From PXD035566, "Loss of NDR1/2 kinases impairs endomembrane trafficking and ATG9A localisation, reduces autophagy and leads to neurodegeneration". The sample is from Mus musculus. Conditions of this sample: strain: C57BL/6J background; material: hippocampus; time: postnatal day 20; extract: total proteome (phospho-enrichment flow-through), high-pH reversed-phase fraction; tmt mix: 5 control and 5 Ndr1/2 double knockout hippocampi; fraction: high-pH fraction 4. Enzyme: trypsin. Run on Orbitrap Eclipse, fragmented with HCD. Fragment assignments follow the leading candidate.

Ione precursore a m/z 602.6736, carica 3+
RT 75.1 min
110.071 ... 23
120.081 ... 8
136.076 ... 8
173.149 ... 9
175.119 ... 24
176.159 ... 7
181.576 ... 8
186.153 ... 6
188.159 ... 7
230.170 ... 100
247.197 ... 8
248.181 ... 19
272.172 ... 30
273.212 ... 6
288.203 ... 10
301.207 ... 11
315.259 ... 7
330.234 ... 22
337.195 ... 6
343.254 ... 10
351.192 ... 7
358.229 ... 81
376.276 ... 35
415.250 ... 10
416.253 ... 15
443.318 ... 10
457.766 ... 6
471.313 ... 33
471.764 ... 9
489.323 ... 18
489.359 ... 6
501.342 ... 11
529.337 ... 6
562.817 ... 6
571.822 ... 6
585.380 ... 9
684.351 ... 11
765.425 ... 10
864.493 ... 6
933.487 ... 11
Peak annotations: y1 175.119, y6 765.425, y7 864.493, b4++ 351.192, b6++ 471.764, b8++ 571.822, b4-NH3 684.351, b8-H2O++ 562.817, imm F 120.081, tag ion 230.170
First choice: [TMT6plex]-ERGEIQVTIQFTR
Chance of being right: 0.90
Modified residues: a TMT 6/10/11-plex tag on the N-terminus
Molecular formula: C76[13C]4H133N22[15N]O24
Calculated mass: 1804.9998 Da
Intensity explained: 29%
Bonds covered: 5 of 12
Protein's organism: Mus musculus
Precursor neutral mass: 1804.999 Da
Residues whose order the peaks leave open: E1-E4, I5-Q6, I9-T12